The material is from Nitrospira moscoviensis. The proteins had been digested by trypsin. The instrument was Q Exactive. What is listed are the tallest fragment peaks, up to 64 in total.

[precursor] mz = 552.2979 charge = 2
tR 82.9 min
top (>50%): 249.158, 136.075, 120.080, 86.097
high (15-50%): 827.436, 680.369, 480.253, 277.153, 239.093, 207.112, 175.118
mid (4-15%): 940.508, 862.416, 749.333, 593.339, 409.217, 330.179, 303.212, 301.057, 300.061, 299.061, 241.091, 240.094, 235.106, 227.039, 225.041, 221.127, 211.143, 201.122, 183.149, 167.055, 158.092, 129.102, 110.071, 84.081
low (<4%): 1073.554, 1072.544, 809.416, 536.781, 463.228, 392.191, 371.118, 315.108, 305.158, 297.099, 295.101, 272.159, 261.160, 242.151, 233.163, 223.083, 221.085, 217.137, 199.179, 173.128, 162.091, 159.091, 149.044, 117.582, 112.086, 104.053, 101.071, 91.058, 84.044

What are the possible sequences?
YLFSLASFR
Confidence: firm, 99%
Other candidates: none

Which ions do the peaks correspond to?
y(1) = 175.118 | y(3) = 409.217 | y(4) = 480.253 | y(5) = 593.339 | y(6) = 680.369 | y(7) = 827.436 | b(2) = 277.153 | y(1)-NH3 = 158.092 | y(2)-NH3 = 305.158 | y(3)-NH3 = 392.191 | y(4)-NH3 = 463.228 | a(2) = 249.158 | internal SL-CO = 173.128 | internal SL = 201.122 | internal FS-CO = 207.112 | internal LF-CO = 233.163 | internal FS = 235.106 | internal LF = 261.160 | internal SLA = 272.159 | imm L/I = 86.097 | imm R-NH3 = 112.086 | imm F = 120.080 | imm Y = 136.075

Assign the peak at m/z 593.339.
m/z 593.339, ion y(5), the last 5 residues (LASFR), charge 1+.

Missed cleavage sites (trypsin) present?
It has none.